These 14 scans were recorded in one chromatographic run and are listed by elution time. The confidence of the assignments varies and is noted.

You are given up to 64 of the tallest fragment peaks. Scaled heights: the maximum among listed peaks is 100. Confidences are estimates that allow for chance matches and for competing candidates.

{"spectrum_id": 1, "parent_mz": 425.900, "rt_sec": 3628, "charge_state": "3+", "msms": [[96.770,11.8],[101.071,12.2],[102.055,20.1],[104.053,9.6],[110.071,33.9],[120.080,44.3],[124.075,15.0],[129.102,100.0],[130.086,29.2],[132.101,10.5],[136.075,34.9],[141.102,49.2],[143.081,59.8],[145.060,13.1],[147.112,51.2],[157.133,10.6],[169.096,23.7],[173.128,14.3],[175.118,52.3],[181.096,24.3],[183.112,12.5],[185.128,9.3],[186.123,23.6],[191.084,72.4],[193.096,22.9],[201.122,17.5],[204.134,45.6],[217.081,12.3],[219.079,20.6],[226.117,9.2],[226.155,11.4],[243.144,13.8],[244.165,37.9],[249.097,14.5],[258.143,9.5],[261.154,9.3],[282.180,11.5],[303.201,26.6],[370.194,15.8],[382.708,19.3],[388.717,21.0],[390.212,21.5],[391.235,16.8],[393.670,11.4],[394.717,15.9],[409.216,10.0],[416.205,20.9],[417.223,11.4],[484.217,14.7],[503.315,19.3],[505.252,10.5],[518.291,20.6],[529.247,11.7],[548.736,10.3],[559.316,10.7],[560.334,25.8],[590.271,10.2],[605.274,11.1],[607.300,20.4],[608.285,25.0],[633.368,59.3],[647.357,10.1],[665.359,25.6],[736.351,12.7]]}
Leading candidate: [Carbamidomethyl]-LKSENSGSLVGK
Estimated probability: 55%
Could also be: LK[Carbamidomethyl]SENSGSLVGK, probability 15%; something else, probability 30%
Same sequence; the site is what is uncertain.
Peak assignments under the best match: {"imm(E)": 102.055, "y(1)-H2O": 129.102, "y(1)-NH3": 130.086, "b(2)-H2O^2": 141.102, "y(1)": 147.112, "y(2)-H2O": 186.123, "y(2)": 204.134, "b(4)^2": 258.143, "b(2)-NH3": 282.180, "y(3)": 303.201, "y(5)": 503.315, "y(6)": 560.334}

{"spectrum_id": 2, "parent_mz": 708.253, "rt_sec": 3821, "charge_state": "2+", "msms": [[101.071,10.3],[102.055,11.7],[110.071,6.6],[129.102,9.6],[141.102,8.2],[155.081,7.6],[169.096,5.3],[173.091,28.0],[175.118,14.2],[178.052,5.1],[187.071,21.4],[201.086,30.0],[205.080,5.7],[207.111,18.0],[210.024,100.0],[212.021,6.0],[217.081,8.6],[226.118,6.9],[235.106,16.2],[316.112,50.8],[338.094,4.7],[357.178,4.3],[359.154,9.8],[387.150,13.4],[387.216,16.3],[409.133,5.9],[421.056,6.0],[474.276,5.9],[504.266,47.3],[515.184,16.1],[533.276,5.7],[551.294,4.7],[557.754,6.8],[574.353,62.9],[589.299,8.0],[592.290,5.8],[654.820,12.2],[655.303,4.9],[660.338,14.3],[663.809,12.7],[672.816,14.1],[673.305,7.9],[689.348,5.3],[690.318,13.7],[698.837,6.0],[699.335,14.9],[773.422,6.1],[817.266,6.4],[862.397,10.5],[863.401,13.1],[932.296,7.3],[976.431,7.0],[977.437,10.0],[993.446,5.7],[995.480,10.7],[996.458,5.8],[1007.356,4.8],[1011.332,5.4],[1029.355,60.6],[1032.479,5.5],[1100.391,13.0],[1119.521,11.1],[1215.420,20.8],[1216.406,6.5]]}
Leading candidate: AEDAPDGETESSEG with a sodium ion in place of a proton (+21.982 Da) (unlocalised)
Estimated probability: 40%
Could also be: something else, probability 60%
Peak assignments: {"imm(E)": 102.055, "a(2)": 173.091, "y(2)-H2O": 187.071, "b(2)": 201.086, "y(2)": 205.080, "b(3)": 316.112, "a(4)": 359.154, "b(4)": 387.150, "y(9)": 932.296, "y(10)": 1029.355, "y(11)": 1100.391, "y(12)": 1215.420}

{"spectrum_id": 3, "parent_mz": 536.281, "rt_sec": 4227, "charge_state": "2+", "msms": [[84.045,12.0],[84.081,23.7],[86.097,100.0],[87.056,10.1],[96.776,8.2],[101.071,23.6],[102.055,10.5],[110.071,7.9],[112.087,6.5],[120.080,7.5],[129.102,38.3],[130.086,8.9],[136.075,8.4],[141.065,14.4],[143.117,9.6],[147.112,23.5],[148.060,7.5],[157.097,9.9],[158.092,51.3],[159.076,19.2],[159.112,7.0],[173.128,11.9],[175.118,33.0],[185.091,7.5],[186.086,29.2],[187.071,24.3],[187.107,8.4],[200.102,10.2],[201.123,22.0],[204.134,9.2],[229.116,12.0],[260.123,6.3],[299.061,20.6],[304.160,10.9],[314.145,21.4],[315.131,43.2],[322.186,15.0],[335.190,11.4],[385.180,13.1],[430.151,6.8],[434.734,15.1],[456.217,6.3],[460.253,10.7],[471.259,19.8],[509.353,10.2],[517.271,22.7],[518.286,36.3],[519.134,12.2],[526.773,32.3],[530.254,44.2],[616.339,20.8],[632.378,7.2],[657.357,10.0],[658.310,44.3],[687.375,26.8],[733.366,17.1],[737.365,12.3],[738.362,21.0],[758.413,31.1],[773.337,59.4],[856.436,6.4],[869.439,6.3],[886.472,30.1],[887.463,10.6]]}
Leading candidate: [Carbamidomethyl]-GAQAAVAEAAR
Estimated probability: 70%
Could also be: something else, probability 30%
Peak assignments: {"imm(E-H2O)": 84.045, "a(1)": 87.056, "imm(Q)": 101.071, "imm(E)": 102.055, "imm(R-NH3)": 112.087, "a(2)": 158.092, "y(1)": 175.118, "b(2)": 186.086, "b(3)": 314.145, "y(7)-H2O^2": 335.190, "b(4)": 385.180, "y(9)-H2O^2": 434.734, "b(5)": 456.217, "y(5)": 517.271, "y(6)": 616.339, "y(7)": 687.375, "y(8)": 758.413, "y(9)-NH3": 869.439, "y(9)": 886.472}

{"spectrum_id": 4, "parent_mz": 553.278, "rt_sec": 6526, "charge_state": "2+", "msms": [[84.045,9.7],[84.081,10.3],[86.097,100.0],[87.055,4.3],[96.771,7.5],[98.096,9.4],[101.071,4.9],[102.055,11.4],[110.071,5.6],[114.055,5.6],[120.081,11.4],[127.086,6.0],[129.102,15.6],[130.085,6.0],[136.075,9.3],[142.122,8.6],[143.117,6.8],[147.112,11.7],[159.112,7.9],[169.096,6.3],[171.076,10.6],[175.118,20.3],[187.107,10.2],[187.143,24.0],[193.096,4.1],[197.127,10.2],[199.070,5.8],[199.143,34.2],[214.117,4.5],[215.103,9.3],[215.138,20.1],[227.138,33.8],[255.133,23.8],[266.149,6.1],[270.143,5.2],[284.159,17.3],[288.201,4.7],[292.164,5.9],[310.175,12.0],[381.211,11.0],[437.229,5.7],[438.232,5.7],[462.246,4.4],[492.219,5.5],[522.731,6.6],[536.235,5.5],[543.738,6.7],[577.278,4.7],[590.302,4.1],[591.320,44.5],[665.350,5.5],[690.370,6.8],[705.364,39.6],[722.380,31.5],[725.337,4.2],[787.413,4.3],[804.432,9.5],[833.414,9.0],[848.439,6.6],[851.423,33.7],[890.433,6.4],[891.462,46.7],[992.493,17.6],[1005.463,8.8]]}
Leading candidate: VDAELDDSLK with an M+1 precursor
Estimated probability: 75%
Could also be: something else, probability 25%
Peak assignments: {"imm(E-H2O)": 84.045, "imm(K-NH3)": 84.081, "imm(L/I)": 86.097, "imm(E)": 102.055, "y(1)-H2O": 129.102, "y(1)-NH3": 130.085, "y(1)": 147.112, "a(2)": 187.107, "b(2)": 215.103, "y(4)": 462.246, "y(5)": 577.278, "y(6)": 690.370, "y(8)": 890.433, "y(9)": 1005.463}

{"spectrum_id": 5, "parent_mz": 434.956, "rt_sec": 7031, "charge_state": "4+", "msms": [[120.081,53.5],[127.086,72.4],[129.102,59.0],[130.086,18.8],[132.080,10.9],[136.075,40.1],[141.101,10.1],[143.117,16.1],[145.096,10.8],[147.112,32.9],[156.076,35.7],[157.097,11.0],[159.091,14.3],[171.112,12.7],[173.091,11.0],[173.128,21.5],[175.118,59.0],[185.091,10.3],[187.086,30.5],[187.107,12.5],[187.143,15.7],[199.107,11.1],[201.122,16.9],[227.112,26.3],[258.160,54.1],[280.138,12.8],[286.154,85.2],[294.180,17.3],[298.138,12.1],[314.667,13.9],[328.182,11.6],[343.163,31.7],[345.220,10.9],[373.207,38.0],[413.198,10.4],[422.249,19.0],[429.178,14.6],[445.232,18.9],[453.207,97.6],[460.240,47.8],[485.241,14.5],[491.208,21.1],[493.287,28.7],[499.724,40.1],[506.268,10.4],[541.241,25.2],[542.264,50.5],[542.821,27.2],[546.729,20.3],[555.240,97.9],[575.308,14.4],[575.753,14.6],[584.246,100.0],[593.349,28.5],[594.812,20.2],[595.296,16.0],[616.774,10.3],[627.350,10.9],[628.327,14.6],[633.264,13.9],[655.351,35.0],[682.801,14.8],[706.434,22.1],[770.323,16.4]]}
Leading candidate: ATTVVDGLEGQPASPEK and a calcium ion in place of two protons (+37.947 Da), position not fixed by the fragments
Estimated probability: 40%
Could also be: something else, probability 60%
Peak assignments: {"y(1)-H2O": 129.102, "y(1)-NH3": 130.086, "a(2)": 145.096, "y(1)": 147.112, "b(2)": 173.091, "y(3)^2": 187.107, "y(6)^2": 314.667, "b(4)": 373.207, "y(4)": 460.240, "y(11)^2": 575.753, "y(6)": 628.327, "y(12)^2": 633.264, "y(13)^2": 682.801}

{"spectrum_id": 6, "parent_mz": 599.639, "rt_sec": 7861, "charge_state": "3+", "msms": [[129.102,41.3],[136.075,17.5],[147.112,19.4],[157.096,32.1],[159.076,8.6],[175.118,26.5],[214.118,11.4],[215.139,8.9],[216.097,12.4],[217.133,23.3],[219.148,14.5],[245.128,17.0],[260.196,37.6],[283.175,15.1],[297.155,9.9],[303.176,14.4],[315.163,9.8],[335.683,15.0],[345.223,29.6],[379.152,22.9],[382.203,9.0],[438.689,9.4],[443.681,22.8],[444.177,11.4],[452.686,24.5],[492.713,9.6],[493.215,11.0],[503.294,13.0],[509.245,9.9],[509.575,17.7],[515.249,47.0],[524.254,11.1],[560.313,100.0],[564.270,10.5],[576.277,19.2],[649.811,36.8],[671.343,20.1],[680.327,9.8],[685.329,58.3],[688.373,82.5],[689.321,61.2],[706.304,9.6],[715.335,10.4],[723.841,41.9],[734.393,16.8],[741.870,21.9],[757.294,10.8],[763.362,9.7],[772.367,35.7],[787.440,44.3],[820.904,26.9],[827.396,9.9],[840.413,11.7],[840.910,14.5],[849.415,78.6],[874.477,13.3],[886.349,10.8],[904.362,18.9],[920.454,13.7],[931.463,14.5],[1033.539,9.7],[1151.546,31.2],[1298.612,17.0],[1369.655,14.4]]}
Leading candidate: VGGTIAFGYNKPGC[Carbamidomethyl]DLK
Estimated probability: 99%
Could also be: n/a
Molecular formula: C80H125N21O24S | Monoisotopic mass: 1795.8927 Da | Explained intensity: 42% | Residues whose order the peaks leave open: G8-Y9, N10-K11, P12-D15
Peak assignments: {"a(2)": 129.102, "imm(Y)": 136.075, "y(1)": 147.112, "b(2)": 157.096, "b(3)": 214.118, "int GGT": 216.097, "y(2)": 260.196, "int KPG": 283.175, "b(4)-H2O": 297.155, "b(4)": 315.163, "y(10)^2": 576.277, "y(11)^2": 649.811, "y(12)^2": 685.329, "y(6)": 689.321, "y(13)^2": 741.870, "y(15)^2": 820.904, "y(16)-H2O^2": 840.413, "y(16)-NH3^2": 840.910, "y(16)^2": 849.415, "y(8)": 931.463, "y(10)": 1151.546, "y(11)": 1298.612, "y(12)": 1369.655}

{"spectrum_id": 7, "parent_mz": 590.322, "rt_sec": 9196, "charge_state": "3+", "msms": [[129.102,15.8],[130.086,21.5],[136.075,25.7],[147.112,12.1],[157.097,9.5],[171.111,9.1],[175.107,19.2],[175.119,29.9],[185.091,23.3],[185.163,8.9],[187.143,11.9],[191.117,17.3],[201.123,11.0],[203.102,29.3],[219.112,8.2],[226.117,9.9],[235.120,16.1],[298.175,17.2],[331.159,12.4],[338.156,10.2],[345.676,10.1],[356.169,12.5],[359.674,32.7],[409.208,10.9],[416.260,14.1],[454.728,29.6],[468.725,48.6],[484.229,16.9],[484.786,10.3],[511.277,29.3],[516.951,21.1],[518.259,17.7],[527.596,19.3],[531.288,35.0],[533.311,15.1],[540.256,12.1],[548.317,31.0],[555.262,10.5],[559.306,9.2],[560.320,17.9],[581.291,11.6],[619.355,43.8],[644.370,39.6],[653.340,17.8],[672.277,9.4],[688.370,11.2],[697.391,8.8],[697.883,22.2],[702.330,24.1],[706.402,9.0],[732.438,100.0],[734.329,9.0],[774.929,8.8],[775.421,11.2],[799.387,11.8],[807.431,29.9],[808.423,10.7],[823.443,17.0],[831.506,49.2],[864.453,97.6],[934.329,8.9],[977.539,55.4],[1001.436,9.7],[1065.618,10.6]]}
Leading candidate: AFHQAFPHVIAPLYR with an M+2 precursor
Estimated probability: 99%
Could also be: n/a
Molecular formula: C86H123N23O18 | Monoisotopic mass: 1765.9416 Da | Explained intensity: 45% | Residues whose order the peaks leave open: A1-F2, P12-Y14
Peak assignments: {"imm(Y)": 136.075, "y(1)": 175.119, "a(2)": 191.117, "b(2)": 219.112, "int PH": 235.120, "b(3)-H2O": 338.156, "b(3)": 356.169, "y(7)^2": 416.260, "b(8)^2": 468.725, "b(4)": 484.229, "y(8)^2": 484.786, "y(13)^3": 516.951, "b(9)^2": 518.259, "y(4)-NH3": 531.288, "y(9)^2": 533.311, "y(4)": 548.317, "b(5)": 555.262, "y(5)": 619.355, "y(12)-NH3^2": 697.883, "b(6)": 702.330, "y(6)": 732.438, "y(13)^2": 774.929, "b(7)": 799.387, "y(7)": 831.506, "y(9)": 1065.618}

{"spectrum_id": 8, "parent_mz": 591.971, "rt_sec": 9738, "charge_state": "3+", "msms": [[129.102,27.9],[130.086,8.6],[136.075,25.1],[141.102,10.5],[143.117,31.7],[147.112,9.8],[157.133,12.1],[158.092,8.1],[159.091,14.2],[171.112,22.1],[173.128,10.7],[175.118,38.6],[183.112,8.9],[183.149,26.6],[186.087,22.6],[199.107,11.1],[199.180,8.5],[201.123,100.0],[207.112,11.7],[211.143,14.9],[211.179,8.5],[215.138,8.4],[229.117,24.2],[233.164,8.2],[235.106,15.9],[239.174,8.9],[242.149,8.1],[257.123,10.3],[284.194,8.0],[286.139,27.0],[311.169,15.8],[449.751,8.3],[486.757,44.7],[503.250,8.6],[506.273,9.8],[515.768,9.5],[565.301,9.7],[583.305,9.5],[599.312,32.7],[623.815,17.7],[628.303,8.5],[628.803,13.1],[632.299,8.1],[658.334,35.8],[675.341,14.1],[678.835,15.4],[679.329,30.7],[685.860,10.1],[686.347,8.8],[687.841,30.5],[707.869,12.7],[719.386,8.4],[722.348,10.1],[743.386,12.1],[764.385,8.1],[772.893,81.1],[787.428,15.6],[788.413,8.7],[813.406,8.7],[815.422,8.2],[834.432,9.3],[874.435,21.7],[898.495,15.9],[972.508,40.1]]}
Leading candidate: DLGIQC[Carbamidomethyl]LVNKEEQAR with an M+1 precursor
Estimated probability: 99%
Could also be: n/a
Molecular formula: C73H125N23O26S | Monoisotopic mass: 1771.8887 Da | Explained intensity: 36% | Residues whose order the peaks leave open: D1-L2, C6-V8, N9-K10, E11-A14
Peak assignments: {"y(1)-NH3": 158.092, "y(1)": 175.118, "a(2)": 201.123, "b(2)": 229.117, "int LGI": 284.194, "b(3)": 286.139, "y(10)^2": 623.815, "y(5)": 632.299, "y(11)-H2O^2": 678.835, "y(11)-NH3^2": 679.329, "y(11)^2": 687.841, "y(13)^2": 772.893, "y(7)": 874.435}

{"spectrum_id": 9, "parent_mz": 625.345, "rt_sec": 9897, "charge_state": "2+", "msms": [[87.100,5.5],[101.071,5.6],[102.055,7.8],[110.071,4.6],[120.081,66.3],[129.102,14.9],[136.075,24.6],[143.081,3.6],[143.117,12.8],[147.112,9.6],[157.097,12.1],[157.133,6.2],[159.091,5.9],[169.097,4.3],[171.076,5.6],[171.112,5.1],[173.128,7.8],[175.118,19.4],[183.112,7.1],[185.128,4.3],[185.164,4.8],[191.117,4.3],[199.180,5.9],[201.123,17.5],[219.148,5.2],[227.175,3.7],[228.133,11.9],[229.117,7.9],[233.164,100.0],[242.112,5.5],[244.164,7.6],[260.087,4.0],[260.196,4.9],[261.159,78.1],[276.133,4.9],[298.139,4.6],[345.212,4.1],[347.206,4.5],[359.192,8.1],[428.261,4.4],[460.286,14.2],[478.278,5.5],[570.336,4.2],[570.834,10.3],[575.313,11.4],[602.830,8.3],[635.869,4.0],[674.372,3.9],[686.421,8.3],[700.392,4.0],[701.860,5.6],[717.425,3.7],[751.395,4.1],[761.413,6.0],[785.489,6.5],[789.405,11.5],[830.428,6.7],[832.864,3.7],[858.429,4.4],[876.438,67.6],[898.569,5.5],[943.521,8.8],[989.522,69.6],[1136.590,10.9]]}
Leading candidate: IFIS[Formyl]SVDSVVR
Estimated probability: 50%
Could also be: IFISS[Formyl]VDSVVR, probability 40%
Same sequence; the site is what is uncertain.
Peak assignments under the best match: {"imm(F)": 120.081, "y(1)": 175.118, "int IS[Formyl]-CO": 201.123, "int IS[Formyl]": 229.117, "a(2)": 233.164, "b(2)": 261.159, "y(4)": 460.286, "y(5)": 575.313, "y(7)": 761.413, "y(8)-H2O": 858.429, "y(8)": 876.438, "y(9)": 989.522, "y(10)": 1136.590}

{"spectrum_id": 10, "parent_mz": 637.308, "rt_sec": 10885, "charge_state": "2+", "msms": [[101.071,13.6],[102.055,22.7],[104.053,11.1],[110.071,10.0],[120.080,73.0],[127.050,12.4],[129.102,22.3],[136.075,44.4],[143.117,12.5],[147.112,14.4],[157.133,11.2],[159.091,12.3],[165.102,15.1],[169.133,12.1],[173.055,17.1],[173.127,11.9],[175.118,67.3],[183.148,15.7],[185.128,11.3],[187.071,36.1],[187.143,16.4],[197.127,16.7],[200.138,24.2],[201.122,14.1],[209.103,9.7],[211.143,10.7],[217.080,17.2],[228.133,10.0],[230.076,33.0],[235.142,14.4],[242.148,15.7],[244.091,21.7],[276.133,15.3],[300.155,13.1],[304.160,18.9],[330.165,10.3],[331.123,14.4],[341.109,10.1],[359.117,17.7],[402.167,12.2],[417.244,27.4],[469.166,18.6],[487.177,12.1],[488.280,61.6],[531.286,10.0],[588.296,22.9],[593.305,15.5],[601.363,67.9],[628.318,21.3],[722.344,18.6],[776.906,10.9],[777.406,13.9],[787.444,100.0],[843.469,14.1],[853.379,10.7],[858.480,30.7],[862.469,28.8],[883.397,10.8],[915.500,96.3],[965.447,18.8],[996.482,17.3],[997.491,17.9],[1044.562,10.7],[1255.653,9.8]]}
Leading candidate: N[Deamidated]GGEGAWLALER
Estimated probability: 99%
Could also be: n/a
Molecular formula: C55H84N16O19 | Monoisotopic mass: 1272.6099 Da | Explained intensity: 50% | Residues whose order the peaks leave open: N1-G2
Peak assignments: {"imm(E)": 102.055, "int LA-CO": 157.133, "imm(W)": 159.091, "b(2)": 173.055, "y(1)": 175.118, "int LA": 185.128, "int GE": 187.071, "b(3)": 230.076, "int GGE": 244.091, "y(2)": 304.160, "a(4)": 331.123, "b(4)-H2O": 341.109, "b(4)": 359.117, "y(3)": 417.244, "b(6)-H2O": 469.166, "b(6)": 487.177, "y(4)": 488.280, "y(5)": 601.363, "y(6)": 787.444, "y(7)": 858.480, "y(8)": 915.500}

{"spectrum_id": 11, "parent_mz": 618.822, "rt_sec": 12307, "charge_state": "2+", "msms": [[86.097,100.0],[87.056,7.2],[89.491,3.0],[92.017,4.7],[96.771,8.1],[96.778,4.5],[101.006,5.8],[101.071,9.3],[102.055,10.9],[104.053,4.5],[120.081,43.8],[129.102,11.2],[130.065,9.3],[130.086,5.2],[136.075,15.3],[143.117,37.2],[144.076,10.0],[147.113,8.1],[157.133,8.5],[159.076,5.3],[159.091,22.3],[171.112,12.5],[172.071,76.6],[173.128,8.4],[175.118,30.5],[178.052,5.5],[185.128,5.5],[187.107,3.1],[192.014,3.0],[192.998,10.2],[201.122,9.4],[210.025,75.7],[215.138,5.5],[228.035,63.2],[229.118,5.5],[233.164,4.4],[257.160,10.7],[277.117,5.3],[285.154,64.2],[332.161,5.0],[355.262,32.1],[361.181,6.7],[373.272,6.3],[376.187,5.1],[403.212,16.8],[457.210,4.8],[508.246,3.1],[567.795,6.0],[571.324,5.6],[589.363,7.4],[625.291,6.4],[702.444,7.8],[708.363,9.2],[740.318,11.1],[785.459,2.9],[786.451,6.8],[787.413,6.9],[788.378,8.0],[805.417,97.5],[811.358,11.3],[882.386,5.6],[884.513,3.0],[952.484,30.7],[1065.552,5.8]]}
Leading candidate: [Carbamidomethyl]-GGLFPSLFADR
Estimated probability: 70%
Could also be: something else, probability 30%
Peak assignments: {"imm(L/I)": 86.097, "a(1)": 87.056, "imm(F)": 120.081, "int GL-CO": 143.117, "a(2)": 144.076, "int GL": 171.112, "b(2)": 172.071, "int SL-CO": 173.128, "y(1)": 175.118, "int SL": 201.122, "a(3)": 257.160, "b(3)": 285.154, "int FPS": 332.161, "y(3)": 361.181, "y(7)^2": 403.212, "y(4)": 508.246, "y(6)": 708.363, "y(7)-H2O": 787.413, "y(7)": 805.417, "y(8)": 952.484}

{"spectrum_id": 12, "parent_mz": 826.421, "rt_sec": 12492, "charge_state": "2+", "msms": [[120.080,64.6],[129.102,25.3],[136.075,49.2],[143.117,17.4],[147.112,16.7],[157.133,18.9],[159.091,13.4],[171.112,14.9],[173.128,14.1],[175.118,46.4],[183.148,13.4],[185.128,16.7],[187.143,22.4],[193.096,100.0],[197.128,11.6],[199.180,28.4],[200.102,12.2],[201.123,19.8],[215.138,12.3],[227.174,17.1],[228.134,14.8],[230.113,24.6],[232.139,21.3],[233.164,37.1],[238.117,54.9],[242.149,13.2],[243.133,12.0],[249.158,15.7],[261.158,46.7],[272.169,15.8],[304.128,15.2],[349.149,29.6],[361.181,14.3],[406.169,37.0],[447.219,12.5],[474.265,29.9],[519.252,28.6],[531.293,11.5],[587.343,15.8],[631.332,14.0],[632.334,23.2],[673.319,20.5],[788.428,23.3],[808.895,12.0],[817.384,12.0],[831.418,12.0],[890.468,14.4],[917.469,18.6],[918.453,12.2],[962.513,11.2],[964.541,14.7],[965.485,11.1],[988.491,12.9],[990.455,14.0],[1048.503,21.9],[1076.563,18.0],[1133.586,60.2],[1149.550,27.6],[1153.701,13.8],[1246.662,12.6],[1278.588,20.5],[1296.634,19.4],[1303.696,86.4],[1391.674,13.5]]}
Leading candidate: [Carbamidomethyl]-YQGLGNDFLILEGR
Estimated probability: 75%
Could also be: something else, probability 25%
Peak assignments: {"imm(F)": 120.080, "imm(Y)": 136.075, "int GL-CO": 143.117, "int GL": 171.112, "y(1)": 175.118, "a(1)": 193.096, "int LI-CO": 199.180, "int LE-CO": 215.138, "int LI": 227.174, "int GLG": 228.134, "y(2)": 232.139, "int FL-CO": 233.164, "int LE": 243.133, "int FL": 261.158, "b(2)": 349.149, "y(3)": 361.181, "b(3)": 406.169, "y(4)": 474.265, "b(4)": 519.252, "y(5)": 587.343, "y(8)": 962.513, "y(9)": 1076.563, "y(10)": 1133.586, "y(11)": 1246.662, "y(12)": 1303.696}

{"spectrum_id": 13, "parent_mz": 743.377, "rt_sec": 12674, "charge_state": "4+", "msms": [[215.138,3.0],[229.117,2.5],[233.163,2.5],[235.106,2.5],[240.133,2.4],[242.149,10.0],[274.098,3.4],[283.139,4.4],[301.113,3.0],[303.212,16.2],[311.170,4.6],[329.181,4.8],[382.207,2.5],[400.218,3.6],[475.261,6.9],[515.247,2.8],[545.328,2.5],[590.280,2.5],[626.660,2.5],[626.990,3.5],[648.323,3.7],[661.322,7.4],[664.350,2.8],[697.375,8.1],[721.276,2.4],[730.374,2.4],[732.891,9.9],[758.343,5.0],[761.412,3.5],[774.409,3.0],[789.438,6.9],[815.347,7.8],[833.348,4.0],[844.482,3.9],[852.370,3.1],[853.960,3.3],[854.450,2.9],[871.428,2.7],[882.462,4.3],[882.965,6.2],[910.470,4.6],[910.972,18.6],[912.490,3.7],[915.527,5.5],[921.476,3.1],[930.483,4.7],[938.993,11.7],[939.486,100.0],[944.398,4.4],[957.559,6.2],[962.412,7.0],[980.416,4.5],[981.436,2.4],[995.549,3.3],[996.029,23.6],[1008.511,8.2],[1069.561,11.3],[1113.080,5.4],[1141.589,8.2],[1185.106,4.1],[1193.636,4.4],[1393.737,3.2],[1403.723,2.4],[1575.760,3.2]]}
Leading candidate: AAVSADSSGSFIGGGELASLKSFIADGNK[Carboxymethyl]R
Estimated probability: 45%
Could also be: AAVSADSSGSFIGGGELASLK[Carboxymethyl]SFIADGNKR, probability 20%; something else, probability 35%
Same sequence; the site is what is uncertain.
Peak assignments under the best match: {"int SF": 235.106, "b(3)": 242.149, "int GGGE": 301.113, "b(4)-H2O": 311.170, "b(4)": 329.181, "b(5)-H2O": 382.207, "b(5)": 400.218, "y(3)": 475.261, "b(6)": 515.247, "y(18)^3": 626.660, "y(18)^3 iso1": 626.990, "y(19)^3": 664.350, "y(12)^2": 697.375, "y(13)^2": 732.891, "y(14)^2": 789.438, "b(10)-H2O": 815.347, "y(15)^2": 853.960, "y(16)^2": 882.462, "y(16)^2 iso1": 882.965, "y(17)^2": 910.972, "y(18)-H2O^2": 930.483, "y(18)^2": 939.486, "b(11)-H2O": 962.412, "y(19)^2": 996.029, "y(20)^2": 1069.561, "y(21)^2": 1113.080, "y(22)^2": 1141.589, "y(23)^2": 1185.106, "y(10)": 1193.636, "y(12)": 1393.737}

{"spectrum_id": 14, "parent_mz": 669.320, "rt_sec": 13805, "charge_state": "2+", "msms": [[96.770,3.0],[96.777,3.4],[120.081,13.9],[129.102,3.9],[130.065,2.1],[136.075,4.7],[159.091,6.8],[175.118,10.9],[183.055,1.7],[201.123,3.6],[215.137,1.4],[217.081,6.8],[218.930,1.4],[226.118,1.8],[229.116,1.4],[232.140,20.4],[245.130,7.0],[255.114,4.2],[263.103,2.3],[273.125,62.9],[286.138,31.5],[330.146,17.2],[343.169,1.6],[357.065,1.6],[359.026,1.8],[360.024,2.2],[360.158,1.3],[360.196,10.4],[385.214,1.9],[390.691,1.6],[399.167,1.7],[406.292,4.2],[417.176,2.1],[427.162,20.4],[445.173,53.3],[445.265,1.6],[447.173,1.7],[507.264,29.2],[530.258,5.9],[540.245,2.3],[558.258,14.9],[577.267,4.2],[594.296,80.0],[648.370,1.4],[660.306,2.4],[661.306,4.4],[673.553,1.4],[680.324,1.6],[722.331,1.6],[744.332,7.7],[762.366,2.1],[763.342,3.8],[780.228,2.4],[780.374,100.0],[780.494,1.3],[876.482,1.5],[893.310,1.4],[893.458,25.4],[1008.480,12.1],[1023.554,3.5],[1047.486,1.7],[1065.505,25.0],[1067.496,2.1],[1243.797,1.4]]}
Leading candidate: [Formyl]-MLGDLWSFQGR
Estimated probability: 75%
Could also be: something else, probability 25%
Peak assignments: {"imm(F)": 120.081, "imm(W)": 159.091, "y(1)": 175.118, "int DL-CO": 201.123, "int DL": 229.116, "y(2)": 232.140, "a(2)": 245.130, "b(2)-H2O": 255.114, "b(2)": 273.125, "int LGD": 286.138, "b(3)": 330.146, "y(3)-NH3": 343.169, "y(3)": 360.196, "y(6)^2": 390.691, "a(4)": 417.176, "b(4)-H2O": 427.162, "b(4)": 445.173, "y(4)": 507.264, "a(5)": 530.258, "b(5)-H2O": 540.245, "b(5)": 558.258, "y(5)-NH3": 577.267, "y(5)": 594.296, "prec-H2O^2": 660.306, "b(6)": 744.332, "y(6)-H2O": 762.366, "y(6)-NH3": 763.342, "y(6)": 780.374, "y(7)": 893.458, "y(8)": 1008.480, "y(9)-H2O": 1047.486, "y(9)": 1065.505}

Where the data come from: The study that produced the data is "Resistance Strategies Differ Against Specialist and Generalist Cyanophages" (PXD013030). Sample details: organism: Synechococcus; treatment: cyanophage infection. Proteolysis: trypsin. Instrument and fragmentation method: Q Exactive, HCD.